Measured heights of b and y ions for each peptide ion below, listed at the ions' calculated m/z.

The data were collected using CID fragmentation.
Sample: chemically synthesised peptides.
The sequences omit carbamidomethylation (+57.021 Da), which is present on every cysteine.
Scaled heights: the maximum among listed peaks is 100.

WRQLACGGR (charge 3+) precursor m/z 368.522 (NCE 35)
145.085 ; intensité 1 = y3^2
172.097 ; intensité 1 = b2^2
175.119 ; intensité 2 = y1
225.100 ; intensité 27 = y4^2
232.140 ; intensité 5 = y2
236.127 ; intensité 1 = b3^2
260.618 ; intensité 10 = y5^2
289.162 ; intensité 42 = y3
292.669 ; intensité 14 = b4^2
317.160 ; intensité 3 = y6^2
328.187 ; intensité 49 = b5^2
343.188 ; intensité 5 = b2
381.190 ; intensité 3 = y7^2
408.203 ; intensité 23 = b6^2
436.713 ; intensité 2 = b7^2
449.193 ; intensité 100 = y4
459.240 ; intensité 40 = y8^2
471.246 ; intensité 10 = b3
520.230 ; intensité 16 = y5
584.330 ; intensité 9 = b4
633.314 ; intensité 1 = y6
655.367 ; intensité 12 = b5
761.372 ; intensité 1 = y7
815.398 ; intensité 1 = b6

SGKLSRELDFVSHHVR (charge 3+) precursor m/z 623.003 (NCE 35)
175.119 ; intensité 1 = y1
206.127 ; intensité 1 = y3^2
237.140 ; intensité 2 = b5^2
273.156 ; intensité 2 = b3
274.187 ; intensité 20 = y2
274.656 ; intensité 20 = y4^2
315.190 ; intensité 2 = b6^2
318.172 ; intensité 20 = y5^2
367.706 ; intensité 13 = y6^2
379.711 ; intensité 3 = b7^2
386.240 ; intensité 7 = b4
411.246 ; intensité 38 = y3
436.253 ; intensité 6 = b8^2
441.241 ; intensité 67 = y7^2
473.272 ; intensité 3 = b5
493.767 ; intensité 35 = b9^2
498.754 ; intensité 5 = y8^2
548.305 ; intensité 37 = y4
555.296 ; intensité 7 = y9^2
567.301 ; intensité 19 = b10^2
629.373 ; intensité 4 = b6
635.337 ; intensité 98 = y5
660.351 ; intensité 8 = b12^2
697.868 ; intensité 5 = y11^2
728.881 ; intensité 12 = b13^2
734.406 ; intensité 22 = y6
741.384 ; intensité 45 = y12^2
758.416 ; intensité 6 = b7
797.926 ; intensité 100 = y13^2
846.944 ; intensité 39 = b15^2
861.974 ; intensité 7 = y14^2
871.500 ; intensité 6 = b8
881.474 ; intensité 24 = y7
890.484 ; intensité 2 = y15^2
986.527 ; intensité 62 = b9
996.501 ; intensité 7 = y8
1109.585 ; intensité 1 = y9
1133.595 ; intensité 8 = b10
1232.663 ; intensité 8 = b11
1238.628 ; intensité 1 = y10
1319.695 ; intensité 3 = b12
1456.754 ; intensité 1 = b13

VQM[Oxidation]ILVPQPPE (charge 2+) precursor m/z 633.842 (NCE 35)
228.134 ; intensité 1 = b2
245.113 ; intensité 3 = y2
342.166 ; intensité 26 = y3
375.170 ; intensité 1 = b3
470.225 ; intensité 1 = y4
488.254 ; intensité 4 = b4
567.277 ; intensité 92 = y5
601.338 ; intensité 78 = b5
666.346 ; intensité 87 = y6
700.406 ; intensité 100 = b6
779.430 ; intensité 6 = y7
797.459 ; intensité 2 = b7
892.514 ; intensité 2 = y8
925.518 ; intensité 28 = b8
1022.570 ; intensité 1 = b9
1039.549 ; intensité 1 = y9
1119.623 ; intensité 1 = b10
1167.608 ; intensité 1 = y10